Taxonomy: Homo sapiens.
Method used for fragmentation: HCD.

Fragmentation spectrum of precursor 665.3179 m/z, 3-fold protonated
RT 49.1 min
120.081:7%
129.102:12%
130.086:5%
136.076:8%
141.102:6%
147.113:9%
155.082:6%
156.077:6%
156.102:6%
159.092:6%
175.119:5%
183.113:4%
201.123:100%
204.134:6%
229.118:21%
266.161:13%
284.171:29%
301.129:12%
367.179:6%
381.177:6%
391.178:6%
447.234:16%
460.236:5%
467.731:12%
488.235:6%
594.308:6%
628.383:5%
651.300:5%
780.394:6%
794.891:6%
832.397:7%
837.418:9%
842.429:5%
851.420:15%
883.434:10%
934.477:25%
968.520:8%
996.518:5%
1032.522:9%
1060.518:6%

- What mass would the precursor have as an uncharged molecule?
  The neutral mass is 1992.932 Da, from (m/z − 1.00728) × 3.

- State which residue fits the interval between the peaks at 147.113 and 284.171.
  For a gap of 137.058, the match is histidine (H), with residue mass 137.059.

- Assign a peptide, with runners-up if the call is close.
  DIIM(+15.99)RPSC(+57.02)APGWFYHK
P(correct): 0.99
Not ruled out: -

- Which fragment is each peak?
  [(120.081, "Imm-F"), (129.102, "y1-H2O"), (130.086, "y1-NH3"), (136.076, "Imm-Y"), (147.113, "y1"), (155.082, "PG internal"), (159.092, "Imm-W"), (201.123, "a2"), (229.118, "b2"), (266.161, "y2-H2O"), (284.171, "y2"), (301.129, "YH internal"), (391.178, "GWF internal"), (447.234, "y3"), (467.731, "y7(2+)"), (594.308, "y4"), (780.394, "y5"), (837.418, "y6"), (851.420, "y14-CH4SO(2+)"), (883.434, "y14(2+)")]